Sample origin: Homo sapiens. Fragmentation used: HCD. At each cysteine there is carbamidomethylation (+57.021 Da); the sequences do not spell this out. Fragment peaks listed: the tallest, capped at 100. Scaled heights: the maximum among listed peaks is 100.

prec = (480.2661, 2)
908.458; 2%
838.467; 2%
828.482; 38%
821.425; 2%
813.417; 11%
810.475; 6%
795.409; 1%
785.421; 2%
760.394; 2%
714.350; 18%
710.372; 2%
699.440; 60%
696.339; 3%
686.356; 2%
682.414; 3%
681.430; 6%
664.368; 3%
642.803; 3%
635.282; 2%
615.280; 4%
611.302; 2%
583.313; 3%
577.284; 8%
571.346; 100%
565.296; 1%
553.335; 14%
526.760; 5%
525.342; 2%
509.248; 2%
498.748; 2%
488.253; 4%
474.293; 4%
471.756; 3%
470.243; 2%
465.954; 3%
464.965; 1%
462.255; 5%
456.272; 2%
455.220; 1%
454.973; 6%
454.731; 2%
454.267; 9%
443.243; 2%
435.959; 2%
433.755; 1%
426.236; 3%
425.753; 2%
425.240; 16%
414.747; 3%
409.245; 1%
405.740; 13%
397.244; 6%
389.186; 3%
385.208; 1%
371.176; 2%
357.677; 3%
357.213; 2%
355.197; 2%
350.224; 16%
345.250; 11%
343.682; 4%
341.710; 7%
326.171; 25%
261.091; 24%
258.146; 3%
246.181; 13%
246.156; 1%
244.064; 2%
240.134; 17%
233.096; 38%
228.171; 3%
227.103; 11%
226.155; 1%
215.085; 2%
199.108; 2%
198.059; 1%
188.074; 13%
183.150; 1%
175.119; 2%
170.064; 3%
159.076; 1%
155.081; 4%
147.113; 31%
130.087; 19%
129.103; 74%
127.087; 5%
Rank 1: MEKPEVVK
Estimated probability: 99%
Calculated monoisotopic mass: 958.5158 Da; Precursor mass error: +2.0 ppm; Bond coverage: 7 of 7; From protein: Small ribosomal subunit protein uS19 (RPS15, P62841); Order taken from the database: none
Annotated peaks:
y1	147.113
y2	246.181
y3	345.250
y4	474.293
y5	571.346
y6	699.440
y6^2	350.224
y7	828.482
y7^2	414.747
b2	261.091
b3	389.186
b5	615.280
b6	714.350
b6^2	357.677
b7	813.417
y1-H2O	129.103
y1-NH3	130.087
y2-H2O	228.171
y5-H2O	553.335
y6-H2O	681.430
y6-NH3	682.414
y6-NH3^2	341.710
y7-H2O	810.475
y7-H2O^2	405.740
b3-H2O	371.176
b6-H2O	696.339
b7-H2O	795.409
a2	233.096
a6	686.356
a7	785.421
parent-NH3^2	471.756
int PE-CO	199.108
int KP	226.155
int PE	227.103
int EK-H2O	240.134
int EK	258.146
int PEV	326.171
int EKP	355.197
int PEVV	425.240
int KPEV	454.267